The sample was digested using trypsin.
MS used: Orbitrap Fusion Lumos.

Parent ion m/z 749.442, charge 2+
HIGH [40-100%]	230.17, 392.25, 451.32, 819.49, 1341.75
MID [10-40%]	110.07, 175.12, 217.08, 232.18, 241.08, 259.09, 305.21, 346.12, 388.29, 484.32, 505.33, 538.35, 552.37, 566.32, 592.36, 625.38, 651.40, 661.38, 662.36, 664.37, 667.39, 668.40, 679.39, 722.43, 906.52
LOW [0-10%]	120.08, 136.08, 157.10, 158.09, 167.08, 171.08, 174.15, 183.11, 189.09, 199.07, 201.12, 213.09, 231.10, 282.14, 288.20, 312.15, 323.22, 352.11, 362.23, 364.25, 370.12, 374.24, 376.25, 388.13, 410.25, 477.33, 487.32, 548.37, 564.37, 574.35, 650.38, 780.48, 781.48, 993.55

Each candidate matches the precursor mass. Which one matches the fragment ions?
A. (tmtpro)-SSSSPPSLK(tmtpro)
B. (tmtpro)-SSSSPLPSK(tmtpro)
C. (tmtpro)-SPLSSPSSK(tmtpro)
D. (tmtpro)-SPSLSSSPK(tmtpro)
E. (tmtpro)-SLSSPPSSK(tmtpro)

Answer: E
The counts of b and y ions that match are 3 for A, 4 for B, 5 for C, 4 for D and 12 for E.

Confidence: 99%
Ion assignments:
| m/z | ion |
|---|---|
| 819.49 | y5 |
| 392.25 | b1 |
| 451.32 | y1 |
| 305.21 | cleaved tag |
| 679.39 | b4 |
| 592.36 | b3 |
| 722.43 | y4 |
| 505.33 | b2 |
| 661.38 | b4-H2O |
| 651.40 | a4 |
| 538.35 | y2 |
| 625.38 | y3 |
| 906.52 | y6 |
| 477.33 | a2 |
| 364.25 | a1 |
| 993.55 | y7 |
| 564.37 | a3 |
| 183.11 | LS-H2O internal |
| 410.25 | y5^2+ |
| 487.32 | b2-H2O |
| 574.35 | b3-H2O |
| 282.14 | SPP internal |
| 201.12 | LS internal |